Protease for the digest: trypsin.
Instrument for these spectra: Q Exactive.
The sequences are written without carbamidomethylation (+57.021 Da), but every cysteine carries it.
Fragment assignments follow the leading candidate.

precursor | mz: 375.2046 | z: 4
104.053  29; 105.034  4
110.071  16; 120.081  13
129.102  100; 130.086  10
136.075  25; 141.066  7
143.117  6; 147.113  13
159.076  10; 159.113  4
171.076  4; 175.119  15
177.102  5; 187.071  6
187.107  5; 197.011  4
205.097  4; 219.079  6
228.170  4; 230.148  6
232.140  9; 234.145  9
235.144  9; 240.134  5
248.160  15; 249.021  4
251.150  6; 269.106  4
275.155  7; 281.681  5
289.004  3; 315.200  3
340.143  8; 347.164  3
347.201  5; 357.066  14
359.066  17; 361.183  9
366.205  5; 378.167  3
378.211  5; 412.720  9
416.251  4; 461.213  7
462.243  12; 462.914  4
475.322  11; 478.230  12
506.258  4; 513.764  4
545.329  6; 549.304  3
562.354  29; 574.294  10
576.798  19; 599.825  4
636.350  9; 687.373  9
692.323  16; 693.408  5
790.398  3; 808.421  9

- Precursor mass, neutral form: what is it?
  With 1.00728 as the proton mass, (m/z − 1.00728) × 4 = 1496.789 Da.

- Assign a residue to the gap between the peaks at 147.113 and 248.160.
  The peaks are 101.047 apart, matching threonine (T) with residue mass 101.048.

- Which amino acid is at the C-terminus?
  Lysine, symbol K.

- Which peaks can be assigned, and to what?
  129.102 → y1-H2O
562.354 → y5
104.053 → imm. M
136.075 → imm. Y
248.160 → y2
147.113 → y1
462.243 → y12^3
478.230 → internal-GEKY
475.322 → y4
130.086 → y1-NH3
808.421 → y7
230.148 → y2-H2O
143.117 → a2
545.329 → y5-NH3
281.681 → y5^2
347.201 → y6^2
506.258 → internal-KYVD
416.251 → internal-SVKT
159.113 → y4^3
599.825 → y10^2
378.167 → internal-YVD
315.200 → internal-SVK

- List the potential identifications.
  1. IGEKYVDMSVKTK 99%